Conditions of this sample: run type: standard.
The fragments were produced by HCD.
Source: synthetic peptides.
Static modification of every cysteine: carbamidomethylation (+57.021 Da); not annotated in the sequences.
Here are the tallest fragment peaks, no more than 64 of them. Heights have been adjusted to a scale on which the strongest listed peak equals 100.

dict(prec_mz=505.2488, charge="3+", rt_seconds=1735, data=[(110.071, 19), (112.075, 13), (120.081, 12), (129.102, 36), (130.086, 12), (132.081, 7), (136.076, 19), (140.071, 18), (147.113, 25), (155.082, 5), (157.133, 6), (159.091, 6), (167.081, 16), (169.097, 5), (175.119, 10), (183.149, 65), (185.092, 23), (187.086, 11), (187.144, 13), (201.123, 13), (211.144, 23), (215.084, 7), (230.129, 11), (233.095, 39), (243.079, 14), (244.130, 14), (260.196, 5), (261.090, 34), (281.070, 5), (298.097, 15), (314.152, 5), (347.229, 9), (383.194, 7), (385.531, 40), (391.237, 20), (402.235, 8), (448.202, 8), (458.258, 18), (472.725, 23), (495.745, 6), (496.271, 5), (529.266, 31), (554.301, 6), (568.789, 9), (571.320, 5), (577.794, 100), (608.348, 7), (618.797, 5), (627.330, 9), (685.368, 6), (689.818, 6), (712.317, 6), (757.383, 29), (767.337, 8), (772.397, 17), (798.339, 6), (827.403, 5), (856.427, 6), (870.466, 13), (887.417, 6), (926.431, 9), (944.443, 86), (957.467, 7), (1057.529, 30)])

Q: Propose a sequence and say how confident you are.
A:
- EMVPLGDSNSHSLK, 0.99

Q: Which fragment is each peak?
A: y(1) (147.113) | y(2) (260.196) | y(3) (347.229) | y(5) (571.320) | y(6) (685.368) | y(7) (772.397) | y(8) (887.417) | y(9) (944.443) | y(9)^2 (472.725) | y(10) (1057.529) | y(10)^2 (529.266) | y(11)^2 (577.794) | y(11)^3 (385.531) | y(12)^2 (627.330) | b(2) (261.090) | y(1)-H2O (129.102) | y(1)-NH3 (130.086) | y(9)-H2O (926.431) | y(11)-H2O^2 (568.789) | b(2)-H2O (243.079) | a(2) (233.095) | int(PL-CO) (183.149) | int(SL) (201.123) | int(PL) (211.144) | int(PLGD) (383.194) | imm(H) (110.071)